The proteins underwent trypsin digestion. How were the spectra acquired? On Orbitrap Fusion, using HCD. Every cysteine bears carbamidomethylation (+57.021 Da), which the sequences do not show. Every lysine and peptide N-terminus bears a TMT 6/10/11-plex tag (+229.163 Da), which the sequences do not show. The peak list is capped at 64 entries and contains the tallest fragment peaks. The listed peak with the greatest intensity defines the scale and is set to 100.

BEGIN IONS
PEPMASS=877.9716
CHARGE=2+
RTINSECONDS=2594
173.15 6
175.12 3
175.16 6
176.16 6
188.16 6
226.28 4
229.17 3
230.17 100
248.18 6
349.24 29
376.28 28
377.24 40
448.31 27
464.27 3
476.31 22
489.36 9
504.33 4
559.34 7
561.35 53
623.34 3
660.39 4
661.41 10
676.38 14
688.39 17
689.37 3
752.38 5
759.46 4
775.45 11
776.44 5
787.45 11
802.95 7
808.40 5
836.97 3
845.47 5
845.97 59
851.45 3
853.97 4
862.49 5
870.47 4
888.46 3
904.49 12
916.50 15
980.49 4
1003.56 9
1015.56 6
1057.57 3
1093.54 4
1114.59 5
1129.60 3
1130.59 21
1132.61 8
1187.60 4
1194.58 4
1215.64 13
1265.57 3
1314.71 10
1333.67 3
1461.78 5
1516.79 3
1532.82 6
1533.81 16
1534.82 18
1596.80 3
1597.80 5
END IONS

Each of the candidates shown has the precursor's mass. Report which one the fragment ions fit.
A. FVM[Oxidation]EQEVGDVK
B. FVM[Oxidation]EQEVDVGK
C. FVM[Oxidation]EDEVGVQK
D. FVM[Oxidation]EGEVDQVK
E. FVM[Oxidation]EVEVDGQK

Answer: E
Looking at matched b and y ions, we get 7 for A, 7 for B, 8 for C, 7 for D and 15 for E.

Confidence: 99%
Peak identities: {"230.17": "tag ion", "349.24": "a1+", "376.28": "y1+", "377.24": "b1+", "448.31": "a2+", "476.31": "b2+", "504.33": "y2+", "559.34": "b3-CH4SO+", "561.35": "y3+", "623.34": "b3+", "676.38": "y4+", "688.39": "b4-CH4SO+", "752.38": "b4+", "775.45": "y5+", "787.45": "b5-CH4SO+", "845.97": "parent-CH4SO++", "851.45": "b5+", "904.49": "y6+", "916.50": "b6-CH4SO+", "980.49": "b6+", "1003.56": "y7+", "1015.56": "b7-CH4SO+", "1114.59": "y8-H2O+", "1130.59": "b8-CH4SO+", "1132.61": "y8+", "1194.58": "b8+", "1215.64": "y9-CH4SO+", "1314.71": "y10-CH4SO+"}